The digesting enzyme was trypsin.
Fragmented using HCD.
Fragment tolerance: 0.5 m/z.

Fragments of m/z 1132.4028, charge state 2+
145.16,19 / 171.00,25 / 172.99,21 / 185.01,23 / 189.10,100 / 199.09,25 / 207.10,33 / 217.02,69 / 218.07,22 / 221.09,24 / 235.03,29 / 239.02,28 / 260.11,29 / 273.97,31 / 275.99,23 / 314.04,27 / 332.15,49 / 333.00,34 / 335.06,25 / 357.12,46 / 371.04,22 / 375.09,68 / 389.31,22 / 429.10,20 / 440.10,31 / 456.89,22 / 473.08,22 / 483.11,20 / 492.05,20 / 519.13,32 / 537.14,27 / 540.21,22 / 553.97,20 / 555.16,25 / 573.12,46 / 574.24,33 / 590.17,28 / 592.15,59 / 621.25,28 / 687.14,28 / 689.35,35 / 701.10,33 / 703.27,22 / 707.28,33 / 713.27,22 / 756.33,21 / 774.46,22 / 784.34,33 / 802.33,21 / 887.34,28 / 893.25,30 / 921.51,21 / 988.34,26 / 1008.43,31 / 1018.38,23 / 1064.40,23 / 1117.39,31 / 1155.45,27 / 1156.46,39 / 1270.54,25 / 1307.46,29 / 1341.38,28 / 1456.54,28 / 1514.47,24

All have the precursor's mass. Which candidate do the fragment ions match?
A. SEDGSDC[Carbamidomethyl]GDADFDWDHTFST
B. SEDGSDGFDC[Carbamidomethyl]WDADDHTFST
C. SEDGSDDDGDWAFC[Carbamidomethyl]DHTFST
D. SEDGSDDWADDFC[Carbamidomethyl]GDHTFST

Selected: A, SEDGSDC[Carbamidomethyl]GDADFDWDHTFST.

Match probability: 0.99
Peaks accounted for: a2 at 189.10, b2 at 217.02, y5 at 592.15, b3 at 332.15, b6-18 at 573.12, y6 at 707.28, y2 at 207.10, y8 at 1008.43, y7 at 893.25, y11 at 1341.38, y12 at 1456.54, y9 at 1155.45, b3-18 at 314.04, b2-18 at 199.09, y10 at 1270.54, b4-18 at 371.04